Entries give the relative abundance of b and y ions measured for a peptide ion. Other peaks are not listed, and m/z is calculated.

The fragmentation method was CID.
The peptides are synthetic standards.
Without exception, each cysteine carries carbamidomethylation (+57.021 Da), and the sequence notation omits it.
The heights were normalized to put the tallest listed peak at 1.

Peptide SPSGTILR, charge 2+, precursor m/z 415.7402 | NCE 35
(175.119, 0.07) "y1+"
(185.092, 0.56) "b2+"
(251.671, 0.01) "y4++"
(272.124, 0.08) "b3+"
(288.203, 0.11) "y2+"
(323.698, 0.06) "y6++"
(329.146, 0.05) "b4+"
(372.224, 1.00) "y7++"
(401.287, 0.22) "y3+"
(430.193, 0.03) "b5+"
(502.335, 0.17) "y4+"
(543.277, 0.02) "b6+"
(559.356, 0.45) "y5+"
(646.388, 0.92) "y6+"
(656.361, 0.05) "b7+"
(743.441, 0.06) "y7+"

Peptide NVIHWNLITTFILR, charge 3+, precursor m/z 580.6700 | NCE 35
(175.119, 0.07) "y1+"
(214.119, 0.02) "b2+"
(232.634, 0.23) "b4++"
(274.681, 0.02) "y4++"
(288.203, 0.11) "y2+"
(325.674, 0.09) "b5++"
(327.203, 0.02) "b3+"
(375.729, 0.36) "y6++"
(382.696, 0.09) "b6++"
(401.287, 0.27) "y3+"
(432.271, 0.07) "y7++"
(439.238, 0.38) "b7++"
(464.262, 0.05) "b4+"
(488.813, 0.05) "y8++"
(495.780, 0.59) "b8++"
(546.303, 0.36) "b9++"
(548.355, 0.43) "y4+"
(596.827, 0.05) "b10++"
(649.403, 0.32) "y5+"
(650.341, 0.11) "b5+"
(670.362, 0.18) "b11++"
(707.404, 0.07) "y11++"
(726.904, 0.12) "b12++"
(750.451, 1.00) "y6+"
(764.384, 0.32) "b6+"
(783.446, 0.23) "b13++"
(813.480, 0.04) "y13++"
(863.535, 0.16) "y7+"
(877.468, 0.34) "b7+"
(990.552, 0.11) "b8+"

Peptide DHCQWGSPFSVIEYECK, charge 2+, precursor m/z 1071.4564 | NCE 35
(307.143, 0.03) "y2+"
(413.124, 0.08) "b3+"
(436.186, 0.06) "y3+"
(541.182, 0.14) "b4+"
(599.249, 0.22) "y4+"
(601.738, 0.02) "b10++"
(636.302, 0.01) "y10++"
(727.262, 0.27) "b5+"
(728.292, 0.31) "y5+"
(784.283, 0.14) "b6+"
(801.369, 0.02) "y13++"
(841.376, 0.35) "y6+"
(853.867, 0.10) "b14++"
(871.315, 0.35) "b7+"
(918.388, 0.01) "b15++"
(940.444, 0.13) "y7+"
(945.413, 0.15) "y15++"
(968.368, 0.02) "b8+"
(998.404, 0.02) "b16++"
(1013.943, 0.50) "y16++"
(1027.476, 0.27) "y8+"
(1115.436, 0.14) "b9+"
(1174.545, 0.05) "y9+"
(1202.468, 0.06) "b10+"
(1271.598, 1.00) "y10+"
(1301.537, 0.20) "b11+"
(1358.630, 0.23) "y11+"
(1414.621, 0.32) "b12+"
(1415.651, 0.85) "y12+"
(1543.663, 0.25) "b13+"
(1601.730, 0.35) "y13+"
(1706.727, 0.13) "b14+"
(1729.789, 0.10) "y14+"
(1835.769, 0.13) "b15+"
(1889.820, 0.18) "y15+"
(1995.800, 0.03) "b16+"

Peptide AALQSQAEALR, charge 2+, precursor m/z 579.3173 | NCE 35
(175.119, 0.07) "y1+"
(256.166, 0.13) "b3+"
(288.203, 0.11) "y2+"
(359.240, 0.29) "y3+"
(384.224, 0.16) "b4+"
(451.738, 0.20) "y8++"
(471.256, 0.09) "b5+"
(488.283, 0.29) "y4+"
(508.280, 0.91) "y9++"
(543.799, 0.05) "y10++"
(559.320, 0.44) "y5+"
(599.315, 0.12) "b6+"
(670.352, 0.13) "b7+"
(687.378, 0.26) "y6+"
(774.410, 1.00) "y7+"
(799.394, 0.16) "b8+"
(870.432, 0.10) "b9+"
(902.469, 0.35) "y8+"
(983.516, 0.23) "b10+"
(1015.553, 0.04) "y9+"

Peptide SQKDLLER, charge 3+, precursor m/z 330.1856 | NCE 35
(175.119, 0.09) "y1+"
(209.126, 0.15) "y3++"
(216.098, 0.12) "b2+"
(230.114, 0.04) "b4++"
(265.668, 0.04) "y4++"
(286.656, 0.17) "b5++"
(304.162, 1.00) "y2+"
(343.198, 0.13) "b6++"
(344.193, 0.06) "b3+"
(387.229, 0.80) "y6++"
(407.719, 0.02) "b7++"
(417.246, 0.41) "y3+"
(451.259, 0.07) "y7++"
(459.220, 0.08) "b4+"
(530.330, 0.03) "y4+"
(572.304, 0.21) "b5+"
(645.357, 0.02) "y5+"

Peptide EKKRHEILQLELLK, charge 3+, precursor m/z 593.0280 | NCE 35
(373.281, 0.20) "y3+"
(404.725, 0.07) "b6++"
(461.267, 0.20) "b7++"
(502.324, 0.13) "y4+"
(517.809, 0.27) "b8++"
(542.341, 0.13) "b4+"
(549.842, 0.87) "y9++"
(581.838, 1.00) "b9++"
(615.408, 0.27) "y5+"
(618.372, 0.13) "y10++"
(638.380, 0.13) "b10++"
(679.400, 0.07) "b5+"
(696.422, 0.27) "y11++"
(702.902, 0.33) "b11++"
(743.466, 0.40) "y6+"
(759.444, 0.33) "b12++"
(760.470, 0.80) "y12++"
(808.442, 0.40) "b6+"
(815.986, 0.73) "b13++"
(856.550, 0.53) "y7+"
(969.634, 0.20) "y8+"

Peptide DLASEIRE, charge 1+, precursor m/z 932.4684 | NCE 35
(417.246, 0.16) "y3+"
(516.230, 0.02) "b5+"
(629.314, 0.02) "b6+"
(633.320, 0.02) "y5+"
(704.357, 0.04) "y6+"
(785.415, 0.21) "b7+"
(817.441, 1.00) "y7+"

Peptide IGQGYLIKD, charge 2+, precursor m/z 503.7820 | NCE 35
(171.113, 0.17) "b2+"
(244.658, 0.12) "y4++"
(262.140, 1.00) "y2+"
(299.171, 0.21) "b3+"
(356.193, 0.14) "b4+"
(375.224, 0.48) "y3+"
(418.729, 0.60) "y7++"
(437.263, 0.38) "b8++"
(447.240, 0.29) "y8++"
(488.308, 0.64) "y4+"
(519.256, 0.24) "b5+"
(632.340, 0.36) "b6+"
(651.371, 0.26) "y5+"
(708.393, 0.95) "y6+"
(745.424, 1.00) "b7+"
(836.451, 0.48) "y7+"
(873.519, 0.10) "b8+"
(893.473, 0.79) "y8+"

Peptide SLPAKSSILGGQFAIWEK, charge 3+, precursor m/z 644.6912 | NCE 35
(201.123, 0.04) "b2+"
(276.155, 0.02) "y2+"
(461.245, 0.02) "y7++"
(462.235, 0.18) "y3+"
(477.785, 0.02) "b10++"
(489.756, 0.02) "y8++"
(518.267, 0.06) "y9++"
(570.325, 0.06) "b12++"
(574.809, 0.04) "y10++"
(575.319, 0.14) "y4+"
(584.340, 0.02) "b6+"
(679.377, 0.10) "b14++"
(718.383, 0.02) "y13++"
(735.919, 0.16) "b15++"
(784.456, 0.04) "b8+"
(793.424, 0.10) "y6+"
(817.949, 0.04) "y15++"
(828.959, 0.04) "b16++"
(866.475, 1.00) "y16++"
(893.480, 0.10) "b17++"
(897.540, 0.04) "b9+"
(978.504, 0.02) "y8+"
(1035.526, 0.06) "y9+"

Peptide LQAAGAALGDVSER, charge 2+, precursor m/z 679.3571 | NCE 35
(242.150, 0.17) "b2+"
(304.162, 0.03) "y2+"
(313.187, 0.14) "b3+"
(384.224, 0.14) "b4+"
(391.194, 0.15) "y3+"
(441.246, 0.04) "b5+"
(490.262, 0.13) "y4+"
(512.283, 0.15) "b6+"
(523.267, 0.02) "y11++"
(558.786, 0.08) "y12++"
(583.320, 0.20) "b7+"
(605.289, 0.17) "y5+"
(622.815, 0.06) "y13++"
(662.310, 1.00) "y6+"
(696.404, 0.34) "b8+"
(753.425, 0.07) "b9+"
(775.394, 0.47) "y7+"
(846.432, 0.55) "y8+"
(868.452, 0.08) "b10+"
(917.469, 0.16) "y9+"
(967.521, 0.12) "b11+"
(974.490, 0.47) "y10+"
(1045.527, 0.27) "y11+"
(1054.553, 0.03) "b12+"
(1116.564, 0.59) "y12+"
(1183.595, 0.04) "b13+"

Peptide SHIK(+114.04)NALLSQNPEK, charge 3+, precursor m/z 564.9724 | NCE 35
(187.108, 0.01) "y3++"
(225.098, 0.11) "b2+"
(244.129, 0.02) "y4++"
(276.155, 0.02) "y2+"
(338.182, 0.11) "b3+"
(347.685, 0.02) "b5++"
(351.674, 0.03) "y6++"
(373.208, 0.10) "y3+"
(383.204, 0.11) "b6++"
(408.217, 0.17) "y7++"
(439.746, 0.51) "b7++"
(464.759, 0.03) "y8++"
(487.251, 0.54) "y4+"
(496.288, 0.48) "b8++"
(500.277, 0.04) "y9++"
(539.804, 0.22) "b9++"
(557.299, 0.02) "y10++"
(580.320, 0.08) "b4+"
(603.833, 0.07) "b10++"
(615.310, 0.19) "y5+"
(660.855, 0.12) "b11++"
(678.367, 0.09) "y11++"
(694.363, 0.12) "b5+"
(702.342, 1.00) "y6+"
(709.381, 0.02) "b12++"
(734.910, 0.14) "y12++"
(765.400, 0.15) "b6+"
(773.902, 0.11) "b13++"
(803.439, 0.06) "y13++"
(815.426, 0.83) "y7+"
(878.484, 0.14) "b7+"
(928.510, 0.07) "y8+"
(991.568, 0.04) "b8+"
(999.547, 0.02) "y9+"

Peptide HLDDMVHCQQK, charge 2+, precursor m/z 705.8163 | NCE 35
(251.150, 0.41) "b2+"
(275.171, 0.04) "y2+"
(350.663, 0.04) "y5++"
(366.177, 0.12) "b3+"
(403.230, 0.07) "y3+"
(424.690, 0.04) "b7++"
(481.204, 0.30) "b4+"
(504.705, 0.04) "b8++"
(523.231, 0.07) "y8++"
(563.261, 0.46) "y4+"
(568.734, 0.14) "b9++"
(580.745, 0.09) "y9++"
(612.245, 0.30) "b5+"
(632.763, 0.62) "b10++"
(637.287, 0.52) "y10++"
(700.320, 0.18) "y5+"
(711.313, 0.11) "b6+"
(799.388, 0.18) "y6+"
(848.372, 0.46) "b7+"
(930.428, 0.45) "y7+"
(1008.403, 0.18) "b8+"
(1045.455, 0.36) "y8+"
(1136.461, 0.14) "b9+"
(1160.482, 1.00) "y9+"
(1264.520, 0.04) "b10+"
(1273.566, 0.11) "y10+"